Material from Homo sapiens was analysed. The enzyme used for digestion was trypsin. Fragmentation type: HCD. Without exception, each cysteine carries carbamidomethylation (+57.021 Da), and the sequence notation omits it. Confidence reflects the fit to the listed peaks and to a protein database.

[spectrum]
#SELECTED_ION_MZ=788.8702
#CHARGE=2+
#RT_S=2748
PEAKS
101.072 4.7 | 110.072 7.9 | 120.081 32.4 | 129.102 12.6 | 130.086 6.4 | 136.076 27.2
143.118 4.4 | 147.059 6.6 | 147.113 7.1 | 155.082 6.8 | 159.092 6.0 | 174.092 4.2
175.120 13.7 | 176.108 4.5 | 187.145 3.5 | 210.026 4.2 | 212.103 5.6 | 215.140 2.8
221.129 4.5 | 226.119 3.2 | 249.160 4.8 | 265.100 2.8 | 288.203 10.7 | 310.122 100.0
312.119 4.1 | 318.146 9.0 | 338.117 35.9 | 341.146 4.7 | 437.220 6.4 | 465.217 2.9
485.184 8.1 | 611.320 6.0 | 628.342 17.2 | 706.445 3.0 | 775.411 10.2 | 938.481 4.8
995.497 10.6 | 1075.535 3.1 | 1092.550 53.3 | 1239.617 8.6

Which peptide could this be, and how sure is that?
[Carbamyl]-MYFPGYFPNELR, 99%

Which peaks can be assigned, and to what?
175.120 (y1), 288.203 (y2), 628.342 (y5), 775.411 (y6), 938.481 (y7), 995.497 (y8), 1092.550 (y9), 1239.617 (y10), 338.117 (b2), 485.184 (b3), 611.320 (y5-NH3), 147.059 (a1), 310.122 (a2), 155.082 (internal PG), 212.103 (internal PN), 318.146 (internal PGY), 341.146 (internal PNE), 465.217 (internal YFPG), 120.081 (imm F), 136.076 (imm Y)

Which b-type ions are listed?
b2 and b3.

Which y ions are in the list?
y1, y2, y5, y6, y7, y8, y9 and y10.